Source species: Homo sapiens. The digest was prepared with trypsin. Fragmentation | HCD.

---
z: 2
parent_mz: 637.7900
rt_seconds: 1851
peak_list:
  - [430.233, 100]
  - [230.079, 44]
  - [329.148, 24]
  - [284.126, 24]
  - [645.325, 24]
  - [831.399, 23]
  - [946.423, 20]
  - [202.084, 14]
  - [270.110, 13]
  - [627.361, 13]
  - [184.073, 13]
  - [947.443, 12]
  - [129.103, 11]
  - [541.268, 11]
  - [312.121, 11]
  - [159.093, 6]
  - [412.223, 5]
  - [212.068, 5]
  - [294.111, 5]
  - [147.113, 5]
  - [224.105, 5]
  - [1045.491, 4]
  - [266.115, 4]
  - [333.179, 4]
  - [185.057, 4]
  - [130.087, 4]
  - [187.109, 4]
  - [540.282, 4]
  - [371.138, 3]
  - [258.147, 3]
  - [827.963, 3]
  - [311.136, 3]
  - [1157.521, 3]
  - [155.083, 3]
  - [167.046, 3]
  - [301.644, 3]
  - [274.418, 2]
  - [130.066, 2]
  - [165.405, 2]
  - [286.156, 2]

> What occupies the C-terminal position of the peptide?
Lysine (K)

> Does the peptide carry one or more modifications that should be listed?
Yes. Modification entry: deamidation on N4.

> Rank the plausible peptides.
NDVN[Deamidated]WSQPGEK (prob. 99%)

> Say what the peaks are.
[(147.113, "y1"), (333.179, "y3"), (430.233, "y4"), (645.325, "y6"), (831.399, "y7"), (946.423, "y8"), (1045.491, "y9"), (230.079, "b2"), (329.148, "b3"), (129.103, "y1-H2O"), (130.087, "y1-NH3"), (258.147, "y2-H2O"), (412.223, "y4-H2O"), (540.282, "y5-H2O"), (541.268, "y5-NH3"), (212.068, "b2-H2O"), (311.136, "b3-H2O"), (312.121, "b3-NH3"), (202.084, "a2"), (155.083, "int. PG"), (266.115, "int. PGE-H2O"), (284.126, "int. PGE"), (159.093, "imm(W)")]

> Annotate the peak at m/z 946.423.
Peak at m/z 946.423, assigned y8: the last 8 residues (NWSQPGEK), charge 1+.

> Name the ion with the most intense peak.
m/z 430.233 is identified as y4, representing the last 4 residues (PGEK), charge 1+.

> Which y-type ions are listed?
y1, y3, y4, y6, y7, y8 and y9.